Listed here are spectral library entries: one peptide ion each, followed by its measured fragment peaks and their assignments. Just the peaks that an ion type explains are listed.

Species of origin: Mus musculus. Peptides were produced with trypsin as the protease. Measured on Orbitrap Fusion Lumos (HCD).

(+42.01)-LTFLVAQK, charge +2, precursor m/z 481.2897
128.107 100 a_1
129.101 9 y_1-H2O
130.086 5 y_1-NH3
171.112 3 internal VA
185.164 3 internal LV-CO
200.103 6 internal AQ
213.159 4 internal LV
221.128 14 internal TF-CO
229.154 25 a_2
233.165 7 internal FL-CO
239.138 29 b_2-H2O
249.122 7 internal TF
257.149 15 b_2
258.145 14 y_2-NH3
261.159 12 internal FL
275.171 15 y_2
299.172 6 internal VAQ
329.184 3 y_3-NH3
346.208 40 y_3
353.218 2 y_6++
360.228 9 internal FLV
362.206 8 internal TFL
386.207 14 b_3-H2O
404.220 6 b_3
428.248 2 y_4-NH3
431.265 4 internal FLVA
445.276 31 y_4
461.275 5 internal TFLV
517.301 6 b_4
558.360 31 y_5
688.402 3 y_6-NH3
705.429 58 y_6
789.453 2 y_7-NH3
806.476 31 y_7
Est. probability: 0.85